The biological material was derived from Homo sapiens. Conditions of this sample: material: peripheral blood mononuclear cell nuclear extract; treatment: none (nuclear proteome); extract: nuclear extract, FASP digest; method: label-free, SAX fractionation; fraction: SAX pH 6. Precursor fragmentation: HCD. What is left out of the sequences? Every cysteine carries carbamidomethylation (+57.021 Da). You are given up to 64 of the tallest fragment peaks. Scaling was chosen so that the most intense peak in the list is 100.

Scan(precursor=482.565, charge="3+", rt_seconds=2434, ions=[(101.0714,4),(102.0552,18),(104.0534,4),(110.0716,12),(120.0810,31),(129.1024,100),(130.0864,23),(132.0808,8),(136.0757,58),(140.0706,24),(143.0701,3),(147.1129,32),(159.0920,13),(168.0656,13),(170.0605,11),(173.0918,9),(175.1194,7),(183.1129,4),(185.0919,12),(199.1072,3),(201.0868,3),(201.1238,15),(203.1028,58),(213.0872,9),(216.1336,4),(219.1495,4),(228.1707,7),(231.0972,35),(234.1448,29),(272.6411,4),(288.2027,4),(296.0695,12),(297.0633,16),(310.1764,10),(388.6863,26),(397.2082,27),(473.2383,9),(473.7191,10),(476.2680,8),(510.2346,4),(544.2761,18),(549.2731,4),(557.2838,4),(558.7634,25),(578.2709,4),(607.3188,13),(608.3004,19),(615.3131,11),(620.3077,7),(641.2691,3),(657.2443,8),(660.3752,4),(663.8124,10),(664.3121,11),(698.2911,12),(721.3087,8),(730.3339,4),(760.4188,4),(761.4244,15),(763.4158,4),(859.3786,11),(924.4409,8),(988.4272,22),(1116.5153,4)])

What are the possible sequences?
TEVKEEDAFYSK
Match confidence: 99%

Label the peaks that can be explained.
imm(E) at 102.0552; imm(F) at 120.0810; y1-H2O at 129.1024; y1-NH3 at 130.0864; imm(Y) at 136.0757; y1 at 147.1129; y3++ at 199.1072; a2 at 203.1028; b2-H2O at 213.0872; y2-H2O at 216.1336; int VK at 228.1707; b2 at 231.0972; y2 at 234.1448; y4++ at 272.6411; y3 at 397.2082; y4 at 544.2761; y9++ at 558.7634; y10++ at 608.3004; y5 at 615.3131; y11-H2O++ at 663.8124; y11-NH3++ at 664.3121; y6 at 730.3339; y7 at 859.3786; y8 at 988.4272; y9 at 1116.5153

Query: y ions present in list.
y1, y2, y3, y4, y5, y6, y7, y8, y9 and y10.

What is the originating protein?
Nuclear pore complex protein Nup50 (NUP50, Q9UKX7), residues 350 to 361.